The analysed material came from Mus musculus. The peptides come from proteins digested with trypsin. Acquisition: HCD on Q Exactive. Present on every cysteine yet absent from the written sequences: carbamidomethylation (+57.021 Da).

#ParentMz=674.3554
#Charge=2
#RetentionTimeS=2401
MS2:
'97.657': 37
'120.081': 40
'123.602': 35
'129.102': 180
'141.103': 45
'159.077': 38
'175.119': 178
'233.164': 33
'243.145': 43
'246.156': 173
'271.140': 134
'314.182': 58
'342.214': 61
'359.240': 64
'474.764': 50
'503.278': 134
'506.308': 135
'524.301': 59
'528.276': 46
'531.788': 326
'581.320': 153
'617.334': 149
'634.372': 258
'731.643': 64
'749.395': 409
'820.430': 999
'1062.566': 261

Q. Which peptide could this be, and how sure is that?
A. ADVK(gg)ADQFIAR
Confidence: 99%
Alternative assignments: none

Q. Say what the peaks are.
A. y1 at 175.119, y2 at 246.156, y3 at 359.240, y4 at 506.308, y5 at 634.372, y6 at 749.395, y7 at 820.430, y8 at 1062.566, y8++ at 531.788, y9++ at 581.320, b4 at 528.276, y3-NH3 at 342.214, y5-NH3 at 617.334, a2 at 159.077, int(K(gg)A) at 314.182, immonium F at 120.081

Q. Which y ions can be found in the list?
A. y1, y2, y3, y4, y5, y6, y7, y8 and y9.

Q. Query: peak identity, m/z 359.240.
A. It is y3 at m/z 359.240: the last 3 residues (IAR), charge 1+.

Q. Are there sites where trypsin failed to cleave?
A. It has none.